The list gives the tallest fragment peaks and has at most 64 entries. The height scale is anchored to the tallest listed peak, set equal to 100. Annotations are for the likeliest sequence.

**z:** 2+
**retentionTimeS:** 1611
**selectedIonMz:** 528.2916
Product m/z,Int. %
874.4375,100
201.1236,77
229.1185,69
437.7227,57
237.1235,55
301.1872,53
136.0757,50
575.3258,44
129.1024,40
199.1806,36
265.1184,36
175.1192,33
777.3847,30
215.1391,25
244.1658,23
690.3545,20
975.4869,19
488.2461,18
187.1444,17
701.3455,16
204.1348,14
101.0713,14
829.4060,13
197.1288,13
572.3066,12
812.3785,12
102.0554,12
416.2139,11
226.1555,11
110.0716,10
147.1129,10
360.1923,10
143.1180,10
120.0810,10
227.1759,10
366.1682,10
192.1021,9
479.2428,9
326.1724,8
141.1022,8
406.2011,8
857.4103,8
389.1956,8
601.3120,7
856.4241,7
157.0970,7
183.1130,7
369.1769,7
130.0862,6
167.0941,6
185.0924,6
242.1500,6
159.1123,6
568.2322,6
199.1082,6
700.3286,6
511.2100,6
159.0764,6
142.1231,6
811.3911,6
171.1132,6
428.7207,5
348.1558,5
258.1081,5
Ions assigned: y1 +K 147.1129, y2 +P 244.1658, y3 +D[Carbamidomethyl] 416.2139, y5 +GV 572.3066, y6 +E 701.3455, y7 +Q 829.4060, b2 +IL 227.1759, y1-H2O 129.1024, y1-NH3 130.0862, y2-H2O 226.1555, y7-H2O 811.3911, y7-NH3 812.3785, y7-H2O^2+ 406.2011, a2 199.1806, immonium Q 101.0713, immonium E 102.0554
Likeliest peptide: ILQEGVD[Carbamidomethyl]PK (uncertain)

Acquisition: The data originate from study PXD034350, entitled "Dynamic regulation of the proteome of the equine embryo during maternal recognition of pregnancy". The origin of the sample is Equus caballus. The protease here was trypsin. The spectra come from Q Exactive HF, and fragmentation was by HCD.